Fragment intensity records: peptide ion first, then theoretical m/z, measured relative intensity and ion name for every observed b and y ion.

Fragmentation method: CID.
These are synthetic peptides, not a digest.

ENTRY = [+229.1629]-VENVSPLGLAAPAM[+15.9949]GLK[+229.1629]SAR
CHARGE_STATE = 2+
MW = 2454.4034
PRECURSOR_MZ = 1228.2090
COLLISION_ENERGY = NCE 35
|ProductMz|Abundance|annotation|
|-----|-----|-----|
|572.324|182|b(3)|
|671.393|363|b(4)|
|758.425|363|b(5)|
|942.551|91|y(17)(2+)|
|968.561|272|b(7)|
|999.572|272|y(18)(2+)|
|1025.583|182|b(8)|
|1064.093|182|y(19)(2+)|
|1138.667|272|b(9)|
|1175.677|999|y(9)|
|1209.704|908|b(10)|
|1246.714|182|y(10)|
|1280.741|545|b(11)|
|1317.751|272|y(11)|
|1448.831|91|b(13)|
|1487.857|182|y(13)|
|1697.993|454|y(15)|
|1785.025|272|y(16)|
//

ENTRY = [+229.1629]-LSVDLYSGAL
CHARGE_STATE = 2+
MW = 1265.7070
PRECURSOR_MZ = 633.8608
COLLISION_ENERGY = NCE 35
|ProductMz|Abundance|annotation|
|-----|-----|-----|
|347.193|428|y(4)|
|510.256|285|y(5)|
|757.466|428|b(5)|
|920.529|999|b(6)|
|924.467|143|y(9)|
|1007.561|285|b(7)|
|1064.583|285|b(8)|
|1135.620|143|b(9)|
//

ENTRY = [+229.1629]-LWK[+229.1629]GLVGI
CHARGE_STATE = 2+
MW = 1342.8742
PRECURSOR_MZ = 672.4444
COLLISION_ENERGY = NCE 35
|ProductMz|Abundance|annotation|
|-----|-----|-----|
|343.254|100|b(1)|
|458.297|10|y(5)|
|472.310|190|b(4)(2+)|
|501.321|20|y(7)(2+)|
|529.334|989|b(2)|
|578.386|999|b(6)(2+)|
|606.897|360|b(7)(2+)|
|815.555|70|y(6)|
|886.591|20|b(3)|
|943.613|10|b(4)|
|1001.635|180|y(7)|
|1056.697|30|b(5)|
//

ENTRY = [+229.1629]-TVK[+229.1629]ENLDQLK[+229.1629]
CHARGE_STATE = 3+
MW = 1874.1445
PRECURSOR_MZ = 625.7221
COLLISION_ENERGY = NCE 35
|ProductMz|Abundance|annotation|
|-----|-----|-----|
|331.218|163|b(1)|
|376.276|632|y(1)|
|394.276|163|b(3)(2+)|
|430.286|102|b(2)|
|458.797|469|b(4)(2+)|
|489.360|387|y(2)|
|515.818|836|b(5)(2+)|
|572.361|714|b(6)(2+)|
|617.418|979|y(3)|
|629.874|999|b(7)(2+)|
|693.903|897|b(8)(2+)|
|723.440|265|y(8)(2+)|
|732.445|530|y(4)|
|750.445|326|b(9)(2+)|
|772.974|387|y(9)(2+)|
|787.544|20|b(3)|
|845.529|204|y(5)|
|916.587|41|b(4)|
|959.572|224|y(6)|
|1030.630|61|b(5)|
|1088.615|82|y(7)|
|1143.714|20|b(6)|
|1258.741|102|b(7)|
//

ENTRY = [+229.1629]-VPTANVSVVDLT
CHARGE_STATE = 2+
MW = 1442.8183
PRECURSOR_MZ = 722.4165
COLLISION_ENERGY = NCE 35
|ProductMz|Abundance|annotation|
|-----|-----|-----|
|329.239|999|b(1)|
|348.177|154|y(3)|
|447.245|307|y(4)|
|527.339|77|b(3)|
|546.313|77|y(5)|
|598.376|77|b(4)|
|633.345|231|y(6)|
|712.419|231|b(5)|
|811.488|615|b(6)|
|898.520|154|b(7)|
|997.588|999|b(8)|
|1096.656|461|b(9)|
|1115.594|615|y(11)|
|1211.683|538|b(10)|
//

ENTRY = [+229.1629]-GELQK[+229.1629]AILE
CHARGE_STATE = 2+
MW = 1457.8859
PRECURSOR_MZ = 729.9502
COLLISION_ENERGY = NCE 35
|ProductMz|Abundance|annotation|
|-----|-----|-----|
|287.192|20|b(1)|
|401.765|10|y(5)(2+)|
|416.234|100|b(2)|
|507.821|180|b(5)(2+)|
|522.337|10|y(7)(2+)|
|529.318|130|b(3)|
|543.340|579|b(6)(2+)|
|586.858|40|y(8)(2+)|
|599.882|949|b(7)(2+)|
|656.424|999|b(8)(2+)|
|657.377|210|b(4)|
|802.524|50|y(5)|
|930.582|50|y(6)|
|1014.635|10|b(5)|
|1043.666|80|y(7)|
|1085.672|20|b(6)|
|1172.709|10|y(8)|
//

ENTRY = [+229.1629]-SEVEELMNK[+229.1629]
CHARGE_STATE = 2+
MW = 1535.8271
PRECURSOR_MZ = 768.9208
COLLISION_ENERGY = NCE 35
|ProductMz|Abundance|annotation|
|-----|-----|-----|
|317.202|200|b(1)|
|376.276|420|y(1)|
|446.245|919|b(2)|
|490.319|599|y(2)|
|545.313|500|b(3)|
|546.302|110|y(7)(2+)|
|621.359|819|y(3)|
|674.356|869|b(4)|
|734.443|859|y(4)|
|803.398|999|b(5)|
|863.486|709|y(5)|
|916.482|879|b(6)|
|992.528|749|y(6)|
|1047.523|529|b(7)|
|1091.597|699|y(7)|
|1161.566|360|b(8)|
|1220.639|220|y(8)|
//

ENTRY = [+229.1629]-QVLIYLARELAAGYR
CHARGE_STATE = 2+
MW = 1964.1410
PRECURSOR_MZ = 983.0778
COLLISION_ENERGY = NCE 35
|ProductMz|Abundance|annotation|
|-----|-----|-----|
|358.229|98|b(1)|
|395.204|14|y(3)|
|457.297|492|b(2)|
|466.241|28|y(4)|
|503.775|14|y(9)(2+)|
|537.278|28|y(5)|
|560.317|42|y(10)(2+)|
|570.381|155|b(3)|
|593.879|14|b(8)(2+)|
|650.362|127|y(6)|
|658.400|28|b(9)(2+)|
|683.465|169|b(4)|
|698.391|56|y(12)(2+)|
|714.942|70|b(10)(2+)|
|750.461|84|b(11)(2+)|
|754.933|84|y(13)(2+)|
|779.405|98|y(7)|
|785.980|774|b(12)(2+)|
|804.467|999|y(14)(2+)|
|814.490|113|b(13)(2+)|
|846.529|183|b(5)|
|896.022|197|b(14)(2+)|
|935.506|56|y(8)|
|959.613|211|b(6)|
|1006.543|28|y(9)|
|1030.650|84|b(7)|
|1119.627|28|y(10)|
|1186.751|28|b(8)|
|1282.690|56|y(11)|
|1315.794|70|b(9)|
|1395.774|56|y(12)|
|1428.878|14|b(10)|
|1499.915|28|b(11)|
|1508.858|56|y(13)|
|1570.952|14|b(12)|
|1607.927|28|y(14)|
|1791.037|84|b(14)|
//

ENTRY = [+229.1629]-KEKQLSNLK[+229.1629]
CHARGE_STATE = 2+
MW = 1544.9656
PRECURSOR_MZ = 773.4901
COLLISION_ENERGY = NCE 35
|ProductMz|Abundance|annotation|
|-----|-----|-----|
|345.721|20|y(4)(2+)|
|358.265|340|b(1)|
|372.234|20|b(4)(2+)|
|376.276|839|y(1)|
|402.263|30|y(5)(2+)|
|472.292|90|b(6)(2+)|
|487.308|30|b(2)|
|489.360|170|y(2)|
|529.314|450|b(7)(2+)|
|530.340|120|y(7)(2+)|
|585.856|130|b(8)(2+)|
|594.861|999|y(8)(2+)|
|603.403|120|y(3)|
|615.403|40|b(3)|
|690.435|50|y(4)|
|743.461|80|b(4)|
|803.519|30|y(5)|
|943.577|60|b(6)|
|1057.620|30|b(7)|
|1059.672|110|y(7)|
|1170.704|340|b(8)|
|1188.715|210|y(8)|
//

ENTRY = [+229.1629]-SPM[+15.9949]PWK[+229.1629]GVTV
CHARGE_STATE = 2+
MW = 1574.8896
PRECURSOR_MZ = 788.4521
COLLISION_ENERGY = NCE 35
|ProductMz|Abundance|annotation|
|-----|-----|-----|
|317.202|500|b(1)|
|318.202|30|y(3)|
|366.744|150|y(5)(2+)|
|375.224|10|y(4)|
|414.255|30|b(2)|
|508.311|150|y(7)(2+)|
|561.290|160|b(3)|
|581.828|10|y(8)(2+)|
|601.344|380|b(6)(2+)|
|630.355|639|y(9)(2+)|
|658.343|10|b(4)|
|679.389|999|b(8)(2+)|
|729.913|549|b(9)(2+)|
|732.482|210|y(5)|
|844.422|70|b(5)|
|918.561|40|y(6)|
|1015.614|669|y(7)|
|1162.649|30|y(8)|
|1201.680|10|b(6)|
|1258.702|50|b(7)|
|1259.702|639|y(9)|
|1357.770|80|b(8)|
//

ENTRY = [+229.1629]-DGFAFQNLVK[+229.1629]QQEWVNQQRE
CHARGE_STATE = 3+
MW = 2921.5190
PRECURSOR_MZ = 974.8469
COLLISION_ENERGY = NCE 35
|ProductMz|Abundance|annotation|
|-----|-----|-----|
|304.162|24|y(2)|
|337.664|12|y(5)(2+)|
|345.197|325|b(1)|
|402.219|84|b(2)|
|432.220|60|y(3)|
|549.287|277|b(3)|
|560.279|108|y(4)|
|608.789|12|y(9)(2+)|
|620.324|397|b(4)|
|674.322|409|y(5)|
|767.393|325|b(5)|
|773.390|277|y(6)|
|789.956|794|b(10)(2+)|
|851.447|529|y(11)(2+)|
|853.985|662|b(11)(2+)|
|895.451|361|b(6)|
|900.981|469|y(12)(2+)|
|918.014|626|b(12)(2+)|
|957.523|241|y(13)(2+)|
|959.469|686|y(7)|
|982.536|698|b(13)(2+)|
|1009.494|337|b(7)|
|1014.545|205|y(14)(2+)|
|1075.575|554|b(14)(2+)|
|1078.574|217|y(15)(2+)|
|1088.512|289|y(8)|
|1122.578|313|b(8)|
|1125.110|614|b(15)(2+)|
|1152.108|253|y(16)(2+)|
|1182.131|205|b(16)(2+)|
|1187.627|301|y(17)(2+)|
|1216.571|337|y(9)|
|1221.646|361|b(9)|
|1246.160|156|b(17)(2+)|
|1261.161|108|y(18)(2+)|
|1289.672|999|y(19)(2+)|
|1310.190|144|b(18)(2+)|
|1344.629|313|y(10)|
|1388.240|36|b(19)(2+)|
|1578.904|24|b(10)|
|1701.887|181|y(11)|
|1706.963|24|b(11)|
|1800.955|48|y(12)|
//

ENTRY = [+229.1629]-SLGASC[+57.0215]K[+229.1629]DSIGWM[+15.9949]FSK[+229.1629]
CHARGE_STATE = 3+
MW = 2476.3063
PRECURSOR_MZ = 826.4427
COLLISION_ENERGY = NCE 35
|ProductMz|Abundance|annotation|
|-----|-----|-----|
|376.276|10|y(1)|
|610.376|20|y(3)|
|639.350|110|b(8)(2+)|
|682.866|30|b(9)(2+)|
|739.408|40|b(10)(2+)|
|767.919|30|b(11)(2+)|
|805.408|999|b(6)|
|860.958|30|b(12)(2+)|
|934.476|10|b(13)(2+)|
|1000.512|10|y(6)|
|1024.521|10|y(14)(2+)|
|1162.665|20|b(7)|
|1200.628|10|y(8)|
//

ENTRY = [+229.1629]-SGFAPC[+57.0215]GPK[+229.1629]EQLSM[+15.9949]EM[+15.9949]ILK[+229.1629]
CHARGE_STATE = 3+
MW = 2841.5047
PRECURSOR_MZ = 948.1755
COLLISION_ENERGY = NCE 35
|ProductMz|Abundance|annotation|
|-----|-----|-----|
|376.276|31|y(1)|
|592.329|62|b(4)|
|865.969|62|b(12)(2+)|
|906.434|999|b(7)|
|920.520|62|y(11)(2+)|
|1126.099|31|y(15)(2+)|
|1235.151|31|y(17)(2+)|
//

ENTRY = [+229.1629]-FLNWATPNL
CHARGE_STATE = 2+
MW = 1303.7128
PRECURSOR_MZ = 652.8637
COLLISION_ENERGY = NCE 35
|ProductMz|Abundance|annotation|
|-----|-----|-----|
|246.145|10|y(2)|
|343.198|599|y(3)|
|444.245|120|y(4)|
|515.282|20|y(5)|
|604.366|30|b(3)|
|701.362|20|y(6)|
|790.445|50|b(4)|
|815.405|10|y(7)|
|861.482|150|b(5)|
|962.530|999|b(6)|
//